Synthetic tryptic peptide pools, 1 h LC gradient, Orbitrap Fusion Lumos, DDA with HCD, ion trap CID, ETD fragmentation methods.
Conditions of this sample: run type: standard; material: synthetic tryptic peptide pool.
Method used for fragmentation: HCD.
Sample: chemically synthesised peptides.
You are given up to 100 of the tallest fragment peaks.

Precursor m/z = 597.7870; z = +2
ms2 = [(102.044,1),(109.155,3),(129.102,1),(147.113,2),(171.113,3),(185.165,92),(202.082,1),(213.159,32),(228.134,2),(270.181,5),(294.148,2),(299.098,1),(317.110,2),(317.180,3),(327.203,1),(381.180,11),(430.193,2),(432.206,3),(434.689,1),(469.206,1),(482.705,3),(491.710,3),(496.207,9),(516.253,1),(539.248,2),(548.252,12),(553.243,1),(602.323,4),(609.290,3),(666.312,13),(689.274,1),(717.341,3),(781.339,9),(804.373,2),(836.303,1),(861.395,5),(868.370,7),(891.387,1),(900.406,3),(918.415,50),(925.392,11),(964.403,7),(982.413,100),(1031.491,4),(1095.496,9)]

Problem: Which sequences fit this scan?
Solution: VLGGSDGLDSM[Oxidation]K, 99%

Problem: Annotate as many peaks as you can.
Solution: {"y1": 147.113, "y2": 294.148, "y3": 381.180, "y4": 496.207, "y5": 609.290, "y6": 666.312, "y7": 781.339, "y8": 868.370, "y8^2+": 434.689, "y9": 925.392, "y10": 982.413, "y10^2+": 491.710, "y11": 1095.496, "y11^2+": 548.252, "b2": 213.159, "b3": 270.181, "b4": 327.203, "y1-H2O": 129.102, "y3-CH4SO": 317.180, "y4-CH4SO": 432.206, "y7-CH4SO": 717.341, "y8-CH4SO": 804.373, "y9-CH4SO": 861.395, "y10-CH4SO": 918.415, "y10-H2O": 964.403, "y10-H2O^2+": 482.705, "y11-CH4SO": 1031.491, "y11-CH4SO^2+": 516.253, "y11-H2O^2+": 539.248, "a2": 185.165, "int(LG)": 171.113, "int(GGS)": 202.082, "int(LGG)": 228.134, "int(GGSD)": 317.110}

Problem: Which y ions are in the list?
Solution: y1, y2, y3, y4, y5, y6, y7, y8, y9, y10 and y11.